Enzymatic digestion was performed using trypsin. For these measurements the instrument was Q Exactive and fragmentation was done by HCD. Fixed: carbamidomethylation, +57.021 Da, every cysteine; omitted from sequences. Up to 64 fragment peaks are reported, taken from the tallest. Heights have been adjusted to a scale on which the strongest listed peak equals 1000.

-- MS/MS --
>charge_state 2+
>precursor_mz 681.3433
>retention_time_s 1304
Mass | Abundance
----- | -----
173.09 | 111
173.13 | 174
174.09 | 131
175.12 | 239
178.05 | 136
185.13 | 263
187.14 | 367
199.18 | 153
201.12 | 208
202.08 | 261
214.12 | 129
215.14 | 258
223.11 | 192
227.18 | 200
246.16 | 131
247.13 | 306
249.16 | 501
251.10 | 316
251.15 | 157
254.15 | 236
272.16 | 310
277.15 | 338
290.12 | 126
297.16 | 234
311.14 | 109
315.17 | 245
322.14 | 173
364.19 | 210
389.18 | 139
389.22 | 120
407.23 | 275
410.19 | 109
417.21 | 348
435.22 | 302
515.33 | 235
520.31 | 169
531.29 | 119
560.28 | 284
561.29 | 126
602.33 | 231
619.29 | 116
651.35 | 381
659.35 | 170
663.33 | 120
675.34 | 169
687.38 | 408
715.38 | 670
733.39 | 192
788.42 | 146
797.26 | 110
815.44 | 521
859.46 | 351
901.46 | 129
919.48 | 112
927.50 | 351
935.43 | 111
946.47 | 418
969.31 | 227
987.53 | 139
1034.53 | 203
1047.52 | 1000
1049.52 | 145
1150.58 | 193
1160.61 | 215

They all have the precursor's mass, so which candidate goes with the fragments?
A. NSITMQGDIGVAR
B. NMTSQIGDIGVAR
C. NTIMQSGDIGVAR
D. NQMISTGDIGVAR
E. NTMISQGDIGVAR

Best fit: A

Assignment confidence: 0.99
Peak labels: 174.09 = a2 | 175.12 = y1 | 202.08 = b2 | 246.16 = y2 | 297.16 = b3-H2O | 315.17 = b3 | 515.33 = y5 | 687.38 = y7 | 815.44 = y8 | 946.47 = y9 | 1047.52 = y10 | 1160.61 = y11